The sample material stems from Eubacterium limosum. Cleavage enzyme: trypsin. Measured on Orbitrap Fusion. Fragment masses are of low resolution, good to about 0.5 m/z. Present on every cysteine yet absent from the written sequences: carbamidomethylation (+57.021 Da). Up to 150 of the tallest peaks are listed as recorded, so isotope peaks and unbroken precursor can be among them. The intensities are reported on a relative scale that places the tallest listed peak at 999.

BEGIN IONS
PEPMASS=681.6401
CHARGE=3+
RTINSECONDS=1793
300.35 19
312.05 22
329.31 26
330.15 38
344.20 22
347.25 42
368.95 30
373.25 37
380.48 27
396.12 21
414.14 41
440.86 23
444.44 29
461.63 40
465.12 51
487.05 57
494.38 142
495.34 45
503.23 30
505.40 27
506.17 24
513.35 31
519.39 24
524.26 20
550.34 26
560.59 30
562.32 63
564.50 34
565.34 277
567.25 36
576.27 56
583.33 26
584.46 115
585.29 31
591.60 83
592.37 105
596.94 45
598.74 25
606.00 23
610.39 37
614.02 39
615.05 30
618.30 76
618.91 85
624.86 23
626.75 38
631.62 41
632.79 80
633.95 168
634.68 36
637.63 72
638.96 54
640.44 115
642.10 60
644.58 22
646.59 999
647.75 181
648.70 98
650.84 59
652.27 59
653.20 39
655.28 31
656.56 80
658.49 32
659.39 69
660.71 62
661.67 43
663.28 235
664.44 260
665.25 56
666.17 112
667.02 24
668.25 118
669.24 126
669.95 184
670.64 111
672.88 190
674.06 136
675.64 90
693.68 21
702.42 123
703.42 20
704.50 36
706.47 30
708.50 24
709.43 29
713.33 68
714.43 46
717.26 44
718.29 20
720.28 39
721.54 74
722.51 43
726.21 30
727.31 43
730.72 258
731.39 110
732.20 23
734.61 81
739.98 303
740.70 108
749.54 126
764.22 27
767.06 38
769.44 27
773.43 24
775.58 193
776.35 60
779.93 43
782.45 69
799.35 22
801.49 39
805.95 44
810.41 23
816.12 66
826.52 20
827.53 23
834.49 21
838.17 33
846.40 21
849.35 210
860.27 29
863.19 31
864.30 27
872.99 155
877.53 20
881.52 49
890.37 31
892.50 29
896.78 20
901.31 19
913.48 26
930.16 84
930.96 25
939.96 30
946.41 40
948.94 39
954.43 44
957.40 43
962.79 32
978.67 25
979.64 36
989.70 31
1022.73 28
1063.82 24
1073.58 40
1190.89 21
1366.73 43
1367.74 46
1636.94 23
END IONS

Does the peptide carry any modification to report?
Yes, record oxidation on M8 and oxidation on M10.

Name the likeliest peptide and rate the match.
* AINDGLEM(+15.99)GM(+15.99)DDAIAFEAK: secure

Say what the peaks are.
347.25 → y3+
494.38 → y4+
495.34 → y4+ isotope
565.34 → y5+
584.46 → b6+
585.29 → b6+ isotope
592.37 → y11++
666.17 → y12++
730.72 → y13++
739.98 → b14++
749.54 → y7+
775.58 → b15++
849.35 → b16++
872.99 → y16++
930.16 → y17++
979.64 → y9+

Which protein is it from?
short-chain-enoyl-CoA hydratase (B2M23_01190, A0AAC9QRI4), residues 210 to 228 (not unique: other genes encoding it, 1).

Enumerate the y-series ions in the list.
y3, y4, y5, y7, y9, y11, y12, y13, y16 and y17.